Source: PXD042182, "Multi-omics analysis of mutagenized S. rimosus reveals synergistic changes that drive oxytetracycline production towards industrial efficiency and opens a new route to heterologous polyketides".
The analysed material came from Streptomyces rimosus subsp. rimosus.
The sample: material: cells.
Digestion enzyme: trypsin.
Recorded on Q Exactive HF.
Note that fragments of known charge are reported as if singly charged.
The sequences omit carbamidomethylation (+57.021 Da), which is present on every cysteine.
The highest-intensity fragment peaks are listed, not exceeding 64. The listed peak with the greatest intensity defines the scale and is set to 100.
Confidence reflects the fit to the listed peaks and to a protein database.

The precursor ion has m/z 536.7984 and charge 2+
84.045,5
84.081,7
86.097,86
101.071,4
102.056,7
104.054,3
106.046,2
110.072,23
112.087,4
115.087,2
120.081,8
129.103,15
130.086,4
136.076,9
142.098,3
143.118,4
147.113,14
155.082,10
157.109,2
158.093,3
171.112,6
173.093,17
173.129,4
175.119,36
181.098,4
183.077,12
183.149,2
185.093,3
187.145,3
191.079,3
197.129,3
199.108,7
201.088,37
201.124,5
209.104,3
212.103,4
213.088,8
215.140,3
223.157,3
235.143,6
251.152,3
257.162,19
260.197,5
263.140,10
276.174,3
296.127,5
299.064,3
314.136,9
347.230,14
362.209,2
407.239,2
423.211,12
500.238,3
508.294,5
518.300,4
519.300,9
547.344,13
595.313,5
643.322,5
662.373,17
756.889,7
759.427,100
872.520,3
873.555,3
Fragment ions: 147.11 is y(1); 260.20 is y(2); 347.23 is y(3); 547.34 is y(5); 662.37 is y(6); 759.43 is y(7); 201.09 is b(2); 129.10 is y(1)-H2O; 130.09 is y(1)-NH3; 183.08 is b(2)-H2O; 102.06 is a(1); 173.09 is a(2); 173.13 is internal-TV-CO; 185.09 is internal-PD-CO; 201.12 is internal-TV; 213.09 is internal-PD; 296.13 is internal-PDT-H2O; 314.14 is internal-PDT; 500.24 is internal-PDTVS; 84.05 is immonium E-H2O; 84.08 is immonium K-NH3; 86.10 is immonium L/I
Rank 1: EALPDTVSLK
Est. probability: 99%
Close rivals: n/a
Mods: none; Intensity explained: 60%; Bonds covered: 7 of 9; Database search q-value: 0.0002; Protein match: Aminodeoxyfutalosine synthase (mqnE1, A0ABY3Z389); Residues: 135-144; Neutral mass: 1071.582 Da